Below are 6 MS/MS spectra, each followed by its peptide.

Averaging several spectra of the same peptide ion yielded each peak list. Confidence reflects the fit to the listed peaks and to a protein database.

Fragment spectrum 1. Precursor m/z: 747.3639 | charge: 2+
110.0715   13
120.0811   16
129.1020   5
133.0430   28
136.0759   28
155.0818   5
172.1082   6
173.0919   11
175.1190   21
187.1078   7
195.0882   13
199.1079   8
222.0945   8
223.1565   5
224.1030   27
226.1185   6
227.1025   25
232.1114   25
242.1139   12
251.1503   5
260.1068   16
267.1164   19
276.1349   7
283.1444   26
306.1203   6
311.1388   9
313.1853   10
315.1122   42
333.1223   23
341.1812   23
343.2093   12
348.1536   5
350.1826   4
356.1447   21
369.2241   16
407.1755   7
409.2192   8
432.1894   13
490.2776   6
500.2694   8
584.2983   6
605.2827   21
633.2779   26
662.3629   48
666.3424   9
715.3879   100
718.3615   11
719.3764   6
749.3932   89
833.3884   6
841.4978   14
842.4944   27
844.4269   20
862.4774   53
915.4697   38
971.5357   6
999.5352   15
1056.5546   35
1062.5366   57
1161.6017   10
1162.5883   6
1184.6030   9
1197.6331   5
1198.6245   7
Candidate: ATC(cam)VFAEPQFRPA
Certainty: 99%
Calculated mass: 1492.7133 Da; Bond coverage: 9 of 12; Order taken from the database: A1-T2, P8-Q9, P12-A13
Peak identities:
- 120.08: immonium F
- 133.04: immonium C(cam)
- 155.08: b2-H2O
- 173.09: b2
- 187.11: y2
- 315.11: b3-H2O
- 333.12: b3
- 343.21: y3
- 348.15: int(FAE)
- 407.18: int(C(cam)VF)
- 432.19: b4
- 490.28: y4
- 715.39: y6
- 844.43: y7
- 915.47: y8
- 1062.54: y9
- 1161.60: y10
- 1162.59: y10 M+1

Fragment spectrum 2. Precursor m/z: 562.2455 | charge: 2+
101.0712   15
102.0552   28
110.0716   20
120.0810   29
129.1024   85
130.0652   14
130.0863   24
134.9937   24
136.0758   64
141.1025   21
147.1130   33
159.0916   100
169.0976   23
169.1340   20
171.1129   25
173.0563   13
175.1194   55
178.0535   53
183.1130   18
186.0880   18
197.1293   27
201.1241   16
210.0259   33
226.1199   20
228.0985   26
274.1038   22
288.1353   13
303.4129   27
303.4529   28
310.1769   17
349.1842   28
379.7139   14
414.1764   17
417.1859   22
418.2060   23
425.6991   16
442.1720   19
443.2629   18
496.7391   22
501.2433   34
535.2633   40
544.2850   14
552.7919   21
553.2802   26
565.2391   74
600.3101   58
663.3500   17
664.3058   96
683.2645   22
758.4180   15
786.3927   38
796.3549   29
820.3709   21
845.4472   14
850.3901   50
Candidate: DGTWVM(ox)NER
Certainty: 99%
Calculated mass: 1122.4764 Da; Bond coverage: 6 of 8; Order taken from the database: D1-G2, N7-E8
Peak identities:
- 102.06: immonium E
- 159.09: immonium W
- 173.06: b2
- 175.12: y1
- 274.10: b3
- 417.19: y6-NH3++
- 418.21: y3
- 425.70: y6++
- 442.17: b4-H2O
- 501.24: y4-CH4SO
- 565.24: y4
- 600.31: y5-CH4SO
- 664.31: y5
- 786.39: y6-CH4SO
- 850.39: y6

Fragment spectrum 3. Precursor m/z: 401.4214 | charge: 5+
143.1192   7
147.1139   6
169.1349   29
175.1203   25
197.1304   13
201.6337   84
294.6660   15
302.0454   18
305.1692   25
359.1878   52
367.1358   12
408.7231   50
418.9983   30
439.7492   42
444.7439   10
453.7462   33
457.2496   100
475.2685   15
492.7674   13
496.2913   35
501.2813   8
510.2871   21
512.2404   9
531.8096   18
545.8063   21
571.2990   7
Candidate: ASAHGKPSGILAPVEADARR
Certainty: 90%
Calculated mass: 2002.0708 Da; Bond coverage: 8 of 19; Order taken from the database: A1-I10, A16-D17, A18-R19
Peak identities:
- 169.13: int(PV-CO)
- 175.12: y1
- 197.13: int(PV)
- 201.63: y3++
- 294.67: y5++
- 305.17: y8+++
- 359.19: y6++
- 408.72: y7++
- 444.74: b10-H2O++
- 453.75: b10++
- 457.25: y8++
- 492.77: y9++
- 501.28: b11-H2O++
- 510.29: b11++
- 512.24: int(PVEAD)
- 545.81: b12++
- 571.30: y5-NH3

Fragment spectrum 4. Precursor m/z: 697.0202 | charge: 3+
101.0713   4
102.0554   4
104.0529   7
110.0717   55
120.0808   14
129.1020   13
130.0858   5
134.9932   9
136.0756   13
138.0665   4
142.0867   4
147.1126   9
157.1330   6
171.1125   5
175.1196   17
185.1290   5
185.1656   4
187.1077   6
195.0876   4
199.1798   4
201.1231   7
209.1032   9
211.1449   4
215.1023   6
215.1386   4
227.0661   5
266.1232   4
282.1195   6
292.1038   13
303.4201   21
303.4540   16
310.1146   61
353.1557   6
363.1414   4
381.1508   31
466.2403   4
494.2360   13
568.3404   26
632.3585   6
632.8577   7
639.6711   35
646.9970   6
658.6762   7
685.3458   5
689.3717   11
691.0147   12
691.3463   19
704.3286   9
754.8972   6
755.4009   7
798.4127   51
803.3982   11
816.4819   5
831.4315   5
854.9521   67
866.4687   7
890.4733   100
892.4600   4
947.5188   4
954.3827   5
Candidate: DGHALSDEEIRFFINGIR
Certainty: 90%
Calculated mass: 2088.0389 Da; Bond coverage: 9 of 17; Order taken from the database: D7-E8, I10-I17
Peak identities:
- 102.06: immonium E
- 110.07: immonium H
- 120.08: immonium F
- 157.13: int(AL-CO)
- 171.11: int(GI)
- 175.12: y1
- 185.13: int(AL)
- 195.09: int(GH)
- 201.12: int(LS)
- 209.10: int(HA)
- 266.12: int(GHA)
- 282.12: a3
- 292.10: b3-H2O
- 310.11: b3
- 353.16: a4
- 363.14: b4-H2O
- 381.15: b4
- 466.24: a5
- 494.24: b5
- 568.34: y9++
- 632.86: y10++
- 639.67: y16+++
- 658.68: y17+++
- 691.01: parent-H2O+++
- 691.35: parent-NH3+++
- 754.90: y12++
- 755.40: y12++ M+1
- 798.41: y13++
- 854.95: y14++
- 890.47: y15++
- 954.38: b9

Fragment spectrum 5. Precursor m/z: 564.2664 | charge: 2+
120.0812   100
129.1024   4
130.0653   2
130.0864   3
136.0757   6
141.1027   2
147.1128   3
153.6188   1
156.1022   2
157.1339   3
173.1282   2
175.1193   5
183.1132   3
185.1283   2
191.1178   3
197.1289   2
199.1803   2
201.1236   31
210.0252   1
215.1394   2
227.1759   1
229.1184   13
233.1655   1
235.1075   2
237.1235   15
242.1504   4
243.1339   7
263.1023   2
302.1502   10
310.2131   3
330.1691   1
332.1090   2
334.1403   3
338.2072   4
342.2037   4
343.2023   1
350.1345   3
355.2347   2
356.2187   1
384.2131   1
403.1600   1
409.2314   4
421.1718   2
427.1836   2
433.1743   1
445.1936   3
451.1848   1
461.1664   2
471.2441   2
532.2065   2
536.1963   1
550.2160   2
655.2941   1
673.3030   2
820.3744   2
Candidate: DILESDFAFA
Certainty: 99%
Calculated mass: 1126.5183 Da; Bond coverage: 6 of 9; Order taken from the database: D1-I2, S5-D6, F9-A10
Peak identities:
- 120.08: immonium F
- 199.18: int(IL-CO)
- 201.12: a2
- 215.14: int(LE-CO)
- 227.18: int(IL)
- 229.12: b2
- 235.11: int(DF-CO)
- 237.12: y2
- 243.13: int(LE)
- 263.10: int(DF)
- 330.17: int(LES)
- 332.11: int(ESD)
- 334.14: int(DFA)
- 338.21: int(ILE-H2O)
- 342.20: b3
- 343.20: b3 M+1
- 350.13: int(SDF)
- 356.22: int(ILE)
- 421.17: int(SDFA)
- 445.19: int(LESD)
- 471.24: b4
- 655.29: b6-H2O
- 673.30: b6
- 820.37: b7

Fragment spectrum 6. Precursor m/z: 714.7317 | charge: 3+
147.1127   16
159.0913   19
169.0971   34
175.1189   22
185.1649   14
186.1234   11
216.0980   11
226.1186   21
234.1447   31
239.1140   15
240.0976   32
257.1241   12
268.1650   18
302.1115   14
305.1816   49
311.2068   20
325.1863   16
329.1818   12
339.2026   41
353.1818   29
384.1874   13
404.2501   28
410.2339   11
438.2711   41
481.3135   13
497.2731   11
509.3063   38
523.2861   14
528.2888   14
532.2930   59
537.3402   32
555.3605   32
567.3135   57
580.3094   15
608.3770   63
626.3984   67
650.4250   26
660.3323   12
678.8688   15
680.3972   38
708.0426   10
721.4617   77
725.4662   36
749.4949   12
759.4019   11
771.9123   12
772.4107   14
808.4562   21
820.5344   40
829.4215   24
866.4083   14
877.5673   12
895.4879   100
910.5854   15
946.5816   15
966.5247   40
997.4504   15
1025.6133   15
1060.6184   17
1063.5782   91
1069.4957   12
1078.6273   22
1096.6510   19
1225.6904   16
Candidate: APGLAVVLVGSN(deam)PASQIYVASK
Certainty: 99%
Calculated mass: 2141.1732 Da; Bond coverage: 17 of 21; Order taken from the database: A1-P2, A5-V6, G10-N12
Peak identities:
- 147.11: y1
- 169.10: b2
- 216.10: int(SQ)
- 226.12: b3
- 234.14: y2
- 268.17: int(PGL)
- 305.18: y3
- 311.21: a4
- 329.18: int(SQI)
- 339.20: b4
- 384.19: int(PASQ)
- 404.25: y4
- 438.27: int(PGLAV)
- 481.31: a6
- 497.27: int(PASQI)
- 509.31: b6
- 523.29: y10-H2O++
- 532.29: y10++
- 537.34: int(PGLAVV)
- 567.31: y5
- 608.38: b7
- 660.33: int(PASQIY)
- 680.40: y6
- 721.46: b8
- 759.40: y15-NH3++
- 808.46: y7
- 820.53: b9
- 895.49: y8
- 966.52: y9
- 1063.58: y10

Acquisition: Sample origin: Escherichia coli. The peptide ions were fragmented by HCD.